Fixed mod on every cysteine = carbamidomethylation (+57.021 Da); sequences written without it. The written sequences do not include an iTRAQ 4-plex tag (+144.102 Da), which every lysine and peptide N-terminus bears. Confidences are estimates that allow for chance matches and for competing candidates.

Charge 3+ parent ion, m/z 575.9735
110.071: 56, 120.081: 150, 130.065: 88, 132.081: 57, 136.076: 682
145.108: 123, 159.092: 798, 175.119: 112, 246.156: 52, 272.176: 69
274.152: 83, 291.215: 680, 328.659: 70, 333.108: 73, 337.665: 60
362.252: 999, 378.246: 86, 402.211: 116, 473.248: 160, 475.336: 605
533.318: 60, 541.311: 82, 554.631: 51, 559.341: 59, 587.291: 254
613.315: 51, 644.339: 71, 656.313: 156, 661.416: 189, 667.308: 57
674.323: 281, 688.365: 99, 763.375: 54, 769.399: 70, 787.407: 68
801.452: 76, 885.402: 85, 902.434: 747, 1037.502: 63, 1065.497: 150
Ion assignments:
- y_1 +K, 291.22
- y_2 +A, 362.25
- y_3 +L, 475.34
- y_4 +W, 661.42
- b_1 +E, 274.15
- b_2 +Q, 402.21
- b_3 +A, 473.25
- b_4 +N, 587.29
- b_5 +S, 674.32
- b_6 +L, 787.41
- b_7 +D, 902.43
- b_8 +Y, 1065.50
- b_5-H2O, 656.31
- b_6-H2O, 769.40
- b_7-NH3, 885.40
- a_1, 246.16
- a_8, 1037.50
- Y immonium, 136.08
- W immonium, 159.09
- tag ion, 145.11
Assignment: EQANSLDYWLAK
Posterior probability: 0.99
Modified residues: only the fixed ones | Error: +0.6 ppm | Bonds covered: 11 of 11 | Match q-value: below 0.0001 | From protein: RNA polymerase I subunit H, antisense (Polr1has, A0A1B0GRK2) | Location: 130-141 | Stretches of unproven order: none

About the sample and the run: The sample was taken from Mus musculus. Experimental condition: material: sperm; itraq mix: Cmtm4 knockout and wild type. The digesting enzyme was trypsin. The measurements were made on Q Exactive.